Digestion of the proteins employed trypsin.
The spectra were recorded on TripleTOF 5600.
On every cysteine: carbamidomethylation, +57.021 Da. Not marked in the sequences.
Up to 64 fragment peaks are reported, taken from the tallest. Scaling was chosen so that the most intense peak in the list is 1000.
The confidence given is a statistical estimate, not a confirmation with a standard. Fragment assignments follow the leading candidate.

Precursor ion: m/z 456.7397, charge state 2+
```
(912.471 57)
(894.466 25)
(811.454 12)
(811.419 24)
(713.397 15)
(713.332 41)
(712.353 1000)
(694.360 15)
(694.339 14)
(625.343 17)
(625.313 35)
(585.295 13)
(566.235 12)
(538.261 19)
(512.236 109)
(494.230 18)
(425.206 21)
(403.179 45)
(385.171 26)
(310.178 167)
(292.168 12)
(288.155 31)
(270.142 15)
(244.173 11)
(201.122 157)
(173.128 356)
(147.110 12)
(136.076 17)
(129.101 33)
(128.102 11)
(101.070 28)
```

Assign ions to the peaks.
147.110 is y1 +K; 310.178 is y2 +Y; 425.206 is y3 +D; 512.236 is y4 +S; 625.313 is y5 +L; 712.353 is y6 +S; 811.419 is y7 +V; 201.122 is b2 +TV; 288.155 is b3 +S; 129.101 is y1-H2O; 292.168 is y2-H2O; 494.230 is y4-H2O; 694.339 is y6-H2O; 270.142 is b3-H2O; 585.295 is b6-H2O; 173.128 is a2; 912.471 is precursor; 136.076 is imm(Y)

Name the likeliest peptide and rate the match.
TVSLSDYK (confident, 99%)

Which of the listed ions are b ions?
b2 and b3.

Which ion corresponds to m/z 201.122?
For m/z 201.122, the assignment is b2: the first 2 residues (TV), charge 1+.

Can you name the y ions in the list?
y1, y2, y3, y4, y5, y6 and y7.